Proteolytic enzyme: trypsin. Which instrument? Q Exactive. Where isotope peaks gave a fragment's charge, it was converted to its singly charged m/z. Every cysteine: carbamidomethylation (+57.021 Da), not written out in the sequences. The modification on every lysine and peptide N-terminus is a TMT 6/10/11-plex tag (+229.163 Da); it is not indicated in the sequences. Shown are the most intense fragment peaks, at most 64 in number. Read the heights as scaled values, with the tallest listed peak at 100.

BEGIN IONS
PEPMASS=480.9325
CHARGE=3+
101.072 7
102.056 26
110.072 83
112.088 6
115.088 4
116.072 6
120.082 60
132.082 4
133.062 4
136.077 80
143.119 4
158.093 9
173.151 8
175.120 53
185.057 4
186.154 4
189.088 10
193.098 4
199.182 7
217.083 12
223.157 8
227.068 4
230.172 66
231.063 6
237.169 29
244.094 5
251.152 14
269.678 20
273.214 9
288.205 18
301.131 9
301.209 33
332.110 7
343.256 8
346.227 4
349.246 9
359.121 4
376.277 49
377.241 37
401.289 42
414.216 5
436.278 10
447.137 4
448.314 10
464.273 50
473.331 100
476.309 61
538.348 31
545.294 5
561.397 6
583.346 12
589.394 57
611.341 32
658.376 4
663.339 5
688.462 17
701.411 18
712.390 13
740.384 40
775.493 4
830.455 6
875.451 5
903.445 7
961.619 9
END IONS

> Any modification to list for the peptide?
Negative.

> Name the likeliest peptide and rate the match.
AYFEYHLLR
How sure: 99%

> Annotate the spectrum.
y_1 at 175.120, y_2 at 288.205, y_3 at 401.289, y_4 at 538.348, y_4 2+ at 269.678, y_5 at 701.411, y_6 at 830.455, b_1 at 301.209, b_2 at 464.273, b_3 at 611.341, b_4 at 740.384, b_5 at 903.445, y_1-NH3 at 158.093, a_1 at 273.214, a_2 at 436.278, a_3 at 583.346, a_4 at 712.390, a_5 at 875.451, int(HL-CO) at 223.157, int(HL) at 251.152, int(YH) at 301.131, int(YHL) at 414.216, Imm-E at 102.056, Imm-H at 110.072, Imm-R-NH3 at 112.088, Imm-F at 120.082, Imm-Y at 136.077, intact tag at 230.172

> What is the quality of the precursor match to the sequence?
By calculation the m/z is 480.9328, which means an error of -0.5 ppm.